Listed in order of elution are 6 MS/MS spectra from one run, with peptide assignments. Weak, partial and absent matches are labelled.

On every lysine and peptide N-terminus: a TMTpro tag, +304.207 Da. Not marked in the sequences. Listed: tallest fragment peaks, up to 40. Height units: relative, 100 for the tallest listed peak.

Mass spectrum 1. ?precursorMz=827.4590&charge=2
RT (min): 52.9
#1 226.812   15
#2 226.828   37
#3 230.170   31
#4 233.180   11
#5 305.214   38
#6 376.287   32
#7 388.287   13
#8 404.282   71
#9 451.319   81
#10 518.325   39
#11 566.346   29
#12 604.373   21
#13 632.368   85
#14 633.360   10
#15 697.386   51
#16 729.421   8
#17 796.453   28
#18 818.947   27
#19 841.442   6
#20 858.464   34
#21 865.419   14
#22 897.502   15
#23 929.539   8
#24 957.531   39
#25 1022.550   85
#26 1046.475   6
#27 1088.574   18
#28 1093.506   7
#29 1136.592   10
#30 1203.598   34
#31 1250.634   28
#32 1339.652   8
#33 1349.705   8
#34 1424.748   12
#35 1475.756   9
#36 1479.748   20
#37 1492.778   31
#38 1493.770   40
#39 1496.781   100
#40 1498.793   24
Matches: {"VNNPEVMDK": "near certain"}
Elemental formula: C59[13C]14H122N14[15N]4O22S
Bonds covered: 8 of 8
Fragment matches: 305.21 -> intact tag, 376.29 -> a1, 404.28 -> b1, 451.32 -> y1, 518.33 -> b2, 566.35 -> y2, 604.37 -> a3, 632.37 -> b3, 697.39 -> y3, 729.42 -> b4, 796.45 -> y4, 818.95 -> p-17(2+), 841.44 -> b5-17, 858.46 -> b5, 929.54 -> a6, 957.53 -> b6, 1022.55 -> y6, 1088.57 -> b7, 1136.59 -> y7, 1203.60 -> b8, 1250.63 -> y8

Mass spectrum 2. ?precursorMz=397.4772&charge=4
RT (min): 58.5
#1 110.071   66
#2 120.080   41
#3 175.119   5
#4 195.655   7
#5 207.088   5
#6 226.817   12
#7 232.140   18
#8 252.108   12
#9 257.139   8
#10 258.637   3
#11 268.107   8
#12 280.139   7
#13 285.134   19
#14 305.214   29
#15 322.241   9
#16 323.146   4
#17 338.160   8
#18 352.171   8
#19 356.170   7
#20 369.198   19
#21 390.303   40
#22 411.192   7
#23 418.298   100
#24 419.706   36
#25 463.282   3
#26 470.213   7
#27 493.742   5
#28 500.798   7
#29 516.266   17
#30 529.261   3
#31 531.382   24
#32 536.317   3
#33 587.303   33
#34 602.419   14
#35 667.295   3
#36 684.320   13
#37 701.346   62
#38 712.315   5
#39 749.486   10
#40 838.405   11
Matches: {"IIAFHNAFHGR": "near certain"}
Elemental formula: C68[13C]7H112N20[15N]2O16
Bonds covered: 10 of 10
Fragment matches: 110.07 -> imm H, 120.08 -> imm F, 175.12 -> y1, 232.14 -> y2, 252.11 -> int(HN), 257.14 -> int(FH-28), 258.64 -> y4(2+), 280.14 -> y7(3+), 285.13 -> int(FH), 305.21 -> intact tag, 323.15 -> int(HNA), 352.17 -> y3-17, 356.17 -> int(AFH), 369.20 -> y3, 390.30 -> a1, 411.19 -> y7-17(2+), 418.30 -> b1, 419.71 -> y7(2+), 470.21 -> int(AFHN), 500.80 -> b6(2+), 516.27 -> y4, 531.38 -> b2, 536.32 -> b7(2+), 587.30 -> y5, 602.42 -> b3, 684.32 -> y6-17, 701.35 -> y6, 749.49 -> b4, 838.41 -> y7

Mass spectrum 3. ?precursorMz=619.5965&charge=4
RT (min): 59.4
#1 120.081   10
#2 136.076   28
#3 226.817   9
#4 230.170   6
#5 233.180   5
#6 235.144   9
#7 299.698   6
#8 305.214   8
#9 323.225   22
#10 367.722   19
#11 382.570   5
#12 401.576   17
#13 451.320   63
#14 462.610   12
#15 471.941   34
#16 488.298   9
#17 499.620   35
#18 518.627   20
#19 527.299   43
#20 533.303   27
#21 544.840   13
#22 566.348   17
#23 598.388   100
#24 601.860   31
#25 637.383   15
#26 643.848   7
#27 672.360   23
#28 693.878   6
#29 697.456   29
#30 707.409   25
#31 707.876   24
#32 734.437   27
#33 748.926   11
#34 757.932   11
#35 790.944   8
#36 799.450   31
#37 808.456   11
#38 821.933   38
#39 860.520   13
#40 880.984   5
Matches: {"SEKDSMGAIDVPADK": "near certain"}
Elemental formula: C88[13C]21H182N20[15N]6O35S
Bonds covered: 8 of 14
Fragment matches: 305.21 -> intact tag, 367.72 -> y4(2+), 451.32 -> y1, 566.35 -> y2, 637.38 -> y3, 643.85 -> b6(2+), 672.36 -> b7(2+), 707.88 -> b8(2+), 734.44 -> y4, 821.93 -> b10(2+)

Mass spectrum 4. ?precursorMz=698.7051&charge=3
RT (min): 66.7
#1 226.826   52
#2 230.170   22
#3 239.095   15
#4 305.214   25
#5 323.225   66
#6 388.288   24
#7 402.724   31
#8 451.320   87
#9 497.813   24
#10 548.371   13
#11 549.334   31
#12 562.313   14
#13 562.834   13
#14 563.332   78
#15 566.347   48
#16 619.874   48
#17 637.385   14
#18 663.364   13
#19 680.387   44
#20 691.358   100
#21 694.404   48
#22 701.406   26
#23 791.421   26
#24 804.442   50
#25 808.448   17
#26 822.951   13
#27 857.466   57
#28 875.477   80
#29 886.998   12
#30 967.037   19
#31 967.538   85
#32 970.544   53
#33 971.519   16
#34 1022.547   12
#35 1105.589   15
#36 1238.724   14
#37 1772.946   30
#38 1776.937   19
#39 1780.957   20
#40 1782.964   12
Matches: {"EGAELAFTYQNDK": "near certain"}
Elemental formula: C81[13C]14H146N18[15N]4O30
Bonds covered: 10 of 12
Fragment matches: 305.21 -> intact tag, 451.32 -> y1, 562.31 -> b3, 566.35 -> y2, 663.36 -> y3-17, 680.39 -> y3, 691.36 -> b4, 791.42 -> y4-17, 804.44 -> b5, 808.45 -> y4, 857.47 -> b6-18, 875.48 -> b6, 971.52 -> y5, 1022.55 -> b7, 1105.59 -> b8-18

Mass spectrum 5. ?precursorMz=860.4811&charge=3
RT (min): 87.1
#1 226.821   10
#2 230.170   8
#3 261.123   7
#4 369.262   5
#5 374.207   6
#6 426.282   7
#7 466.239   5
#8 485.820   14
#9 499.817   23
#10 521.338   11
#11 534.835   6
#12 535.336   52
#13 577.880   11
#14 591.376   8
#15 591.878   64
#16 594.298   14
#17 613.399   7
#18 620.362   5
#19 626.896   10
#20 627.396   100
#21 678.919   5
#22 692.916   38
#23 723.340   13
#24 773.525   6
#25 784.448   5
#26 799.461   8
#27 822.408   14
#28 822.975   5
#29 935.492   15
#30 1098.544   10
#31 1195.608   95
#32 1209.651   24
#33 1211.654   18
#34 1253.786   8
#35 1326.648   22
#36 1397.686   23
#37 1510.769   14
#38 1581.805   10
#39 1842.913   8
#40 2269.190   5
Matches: {"KNFALAMPYLVEQGFSR": "near certain"}
Elemental formula: C107[13C]14H189N25[15N]4O30S
Bonds covered: 12 of 16
Fragment matches: 261.12 -> int(PY), 369.26 -> b1(2+), 374.21 -> int(PYL), 426.28 -> b2(2+), 466.24 -> y4, 499.82 -> b3(2+), 535.34 -> b4(2+), 591.88 -> b5(2+), 594.30 -> y5, 627.40 -> b6(2+), 692.92 -> b7(2+), 723.34 -> y6, 822.41 -> y7, 822.98 -> b9(2+), 935.49 -> y8, 1195.61 -> y10, 1253.79 -> b6, 1326.65 -> y11, 1397.69 -> y12, 1510.77 -> y13, 1581.81 -> y14, 1842.91 -> y16

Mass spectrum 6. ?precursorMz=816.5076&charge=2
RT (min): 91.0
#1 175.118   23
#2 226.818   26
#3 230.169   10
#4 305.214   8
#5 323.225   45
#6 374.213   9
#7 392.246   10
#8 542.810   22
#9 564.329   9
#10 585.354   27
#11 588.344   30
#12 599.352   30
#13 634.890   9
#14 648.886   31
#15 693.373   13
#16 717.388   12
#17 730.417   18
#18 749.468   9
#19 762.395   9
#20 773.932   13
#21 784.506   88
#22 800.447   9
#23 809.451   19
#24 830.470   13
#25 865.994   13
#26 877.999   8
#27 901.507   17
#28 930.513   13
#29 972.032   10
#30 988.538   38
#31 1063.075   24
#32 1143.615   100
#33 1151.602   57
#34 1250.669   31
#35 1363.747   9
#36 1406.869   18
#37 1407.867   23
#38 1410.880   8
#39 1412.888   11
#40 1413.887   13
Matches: {"M[+15.9949]LIIETLPLLR": "toss-up"}
Fragment matches: 175.12 -> y1, 305.21 -> intact tag, 784.51 -> p-64(2+)

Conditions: The sample was digested using trypsin. Spectrometer: Orbitrap Fusion Lumos.